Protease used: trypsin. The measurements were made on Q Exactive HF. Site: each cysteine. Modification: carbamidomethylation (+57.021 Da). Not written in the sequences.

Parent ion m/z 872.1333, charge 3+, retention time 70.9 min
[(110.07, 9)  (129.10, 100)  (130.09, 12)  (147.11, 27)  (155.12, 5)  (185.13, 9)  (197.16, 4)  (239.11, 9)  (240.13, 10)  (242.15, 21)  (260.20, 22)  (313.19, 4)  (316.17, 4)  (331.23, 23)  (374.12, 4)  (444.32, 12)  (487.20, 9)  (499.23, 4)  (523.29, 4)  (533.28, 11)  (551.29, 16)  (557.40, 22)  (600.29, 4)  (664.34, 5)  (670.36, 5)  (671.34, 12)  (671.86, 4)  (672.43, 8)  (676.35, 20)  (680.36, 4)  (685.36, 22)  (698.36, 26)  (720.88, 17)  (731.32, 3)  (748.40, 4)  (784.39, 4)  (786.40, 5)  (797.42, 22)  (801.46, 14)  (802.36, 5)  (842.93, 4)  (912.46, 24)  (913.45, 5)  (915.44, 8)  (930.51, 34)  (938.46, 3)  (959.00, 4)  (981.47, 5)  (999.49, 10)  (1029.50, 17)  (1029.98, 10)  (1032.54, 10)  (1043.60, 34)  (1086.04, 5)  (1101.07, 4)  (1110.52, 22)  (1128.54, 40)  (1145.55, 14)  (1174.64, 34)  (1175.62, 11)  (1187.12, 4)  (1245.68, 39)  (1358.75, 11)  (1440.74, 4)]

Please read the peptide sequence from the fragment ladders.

The precursor ion at m/z 872.1333 carries charge 3+, so its neutral mass is 2613.378 Da.

y series, read from the C-terminus, starting from water plus a proton (19.018):
y1 147.11: +128.09 = K
y2 260.20: +113.09 = L/I
y3 331.23: +71.03 = A
y4 444.32: +113.09 = L/I
y5 557.40: +113.08 = L/I
y6 672.43: +115.03 = D
y7 801.46: +129.03 = E
y8 930.51: +129.05 = E
y9 1043.60: +113.09 = L/I
y10 1174.64: +131.04 = M
y11 1245.68: +71.04 = A
y12 1358.75: +113.07 = L/I
Remaining mass between the last y ion and MH+: 1255.64 = residues not identified by this step

The b-ion series, read from the N-terminus, with a start of 1.007 (one proton):
b? 242.15: +241.14 = possibly L/I + Q (order not shown)
b? 313.19: +71.04 = A
b? 551.29: +238.10 = possibly H + T (order not shown)
b? 698.36: +147.07 = F
b? 797.42: +99.06 = V
b? 912.46: +115.04 = D
b? 999.49: +87.03 = S
b? 1128.54: +129.05 = E
b? 1440.74: +312.20 = possibly R + R

The complement of y 1358.75 lies 128.10 from b 1128.54: K

Sequence with mass gaps: [241.14]A[238.10]FVDSEKLAMLEEDLLALK. L is written for L/I.

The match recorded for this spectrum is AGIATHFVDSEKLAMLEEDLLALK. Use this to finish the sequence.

AGI accounts for the 241.14 gap (calc. 241.143).
TH accounts for the 238.10 gap (calc. 238.107).
The whole peptide comes to 2613.372 Da, against 2613.378 measured.

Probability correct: 0.99
Identified fragments: [(147.11, "y1"), (260.20, "y2"), (331.23, "y3"), (444.32, "y4"), (557.40, "y5"), (672.43, "y6"), (801.46, "y7"), (930.51, "y8"), (1043.60, "y9"), (1174.64, "y10"), (1245.68, "y11"), (1358.75, "y12"), (959.00, "y17^2+"), (1032.54, "y18^2+"), (1101.07, "y19^2+"), (1187.12, "y21^2+"), (242.15, "b3"), (313.19, "b4"), (551.29, "b6"), (698.36, "b7"), (797.42, "b8"), (912.46, "b9"), (999.49, "b10"), (1128.54, "b11"), (685.36, "b13^2+"), (1440.74, "b14"), (720.88, "b14^2+"), (786.40, "b15^2+"), (842.93, "b16^2+"), (1029.50, "b19^2+"), (1086.04, "b20^2+"), (129.10, "y1-H2O"), (130.09, "y1-NH3"), (533.28, "b6-H2O"), (680.36, "b7-H2O"), (981.47, "b10-H2O"), (1110.52, "b11-H2O"), (676.35, "b13-H2O^2+"), (185.13, "internal IA"), (239.11, "internal TH"), (316.17, "internal LAM"), (374.12, "internal EED"), (487.20, "internal LEED"), (499.23, "internal HFVD"), (110.07, "immonium H")]